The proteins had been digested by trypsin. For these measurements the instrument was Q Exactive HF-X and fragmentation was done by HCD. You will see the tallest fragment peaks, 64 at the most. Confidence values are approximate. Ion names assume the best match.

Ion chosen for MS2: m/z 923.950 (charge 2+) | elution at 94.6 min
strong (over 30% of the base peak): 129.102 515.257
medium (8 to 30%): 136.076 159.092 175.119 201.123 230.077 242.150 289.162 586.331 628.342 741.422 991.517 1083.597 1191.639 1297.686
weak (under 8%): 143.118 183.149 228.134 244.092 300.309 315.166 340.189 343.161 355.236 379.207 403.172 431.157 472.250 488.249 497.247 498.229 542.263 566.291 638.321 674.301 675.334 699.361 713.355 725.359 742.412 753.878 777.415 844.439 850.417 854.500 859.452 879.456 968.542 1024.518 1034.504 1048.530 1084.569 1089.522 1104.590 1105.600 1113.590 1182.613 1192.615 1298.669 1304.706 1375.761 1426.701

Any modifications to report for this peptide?
No.

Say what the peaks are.
y1 (175.12) | y2 (289.16) | y4 (515.26) | y5 (628.34) | y6 (741.42) | y7 (854.50) | y8 (968.54) | y9 (1083.60) | y11 (1297.69) | y12 (1426.70) | y14^2 (850.42) | y4-18 (497.25) | y4-17 (498.23) | b3-18 (403.17) | internal-NI (228.13) | internal-DN (230.08) | internal-EN (244.09) | internal-IPE (340.19) | internal-DNI (343.16) | internal-WED (431.16) | imm W (159.09)

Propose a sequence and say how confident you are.
FSWEDVDNILIPENR
Probability correct: 0.99

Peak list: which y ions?
y1, y2, y4, y5, y6, y7, y8, y9, y11, y12 and y14.

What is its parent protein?
Bromodomain and PHD finger-containing protein 3 (Brpf3, B2KF05), residues 721 to 735.

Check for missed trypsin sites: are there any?
No missed cleavages.